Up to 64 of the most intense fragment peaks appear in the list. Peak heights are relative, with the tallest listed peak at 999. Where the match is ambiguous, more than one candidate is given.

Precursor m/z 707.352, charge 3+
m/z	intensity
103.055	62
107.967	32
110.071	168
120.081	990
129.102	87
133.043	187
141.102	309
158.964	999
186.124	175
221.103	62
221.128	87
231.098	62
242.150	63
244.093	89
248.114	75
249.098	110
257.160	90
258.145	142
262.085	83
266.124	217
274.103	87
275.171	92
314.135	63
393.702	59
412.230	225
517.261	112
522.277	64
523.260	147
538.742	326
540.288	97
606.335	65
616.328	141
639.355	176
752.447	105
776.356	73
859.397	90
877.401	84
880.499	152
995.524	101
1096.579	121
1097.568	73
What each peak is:
275.171: y2 +QK
412.230: y3 +H
540.288: y4 +Q
639.355: y5 +V
752.447: y6 +L
880.499: y8 +GA
995.524: y9 +D
1096.579: y10 +T
186.124: b1 +[Carbamidomethyl]-K
517.261: b4 +TET
616.328: b5 +V
776.356: b6 +C[Carbamidomethyl]
877.401: b7 +T
129.102: y1-H2O
257.160: y2-H2O
258.145: y2-NH3
522.277: y4-H2O
523.260: y4-NH3
859.397: b7-H2O
231.098: internal-TE
242.150: internal-GAL
244.093: internal-DGA
262.085: internal-C[Carbamidomethyl]T
266.124: internal-QH
274.103: internal-TDG
110.071: immonium H
120.081: immonium F
133.043: immonium C(cam)
ID: [Carbamidomethyl]-KTETVC[Carbamidomethyl]TFTDGALVQHQK
ID confidence: fair, 80%
Alternatives: K[Carbamidomethyl]TETVC[Carbamidomethyl]TFTDGALVQHQK (speculative, 5%)
Same sequence; the site is what is uncertain.

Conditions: The sample was prepared from Rattus norvegicus. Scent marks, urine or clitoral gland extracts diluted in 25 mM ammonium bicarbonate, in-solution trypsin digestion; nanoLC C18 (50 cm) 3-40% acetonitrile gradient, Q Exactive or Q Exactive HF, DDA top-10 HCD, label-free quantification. Sample details: method: nanoLC-MS/MS, data-dependent acquisition, label-free. The protein sample was treated with trypsin for digestion.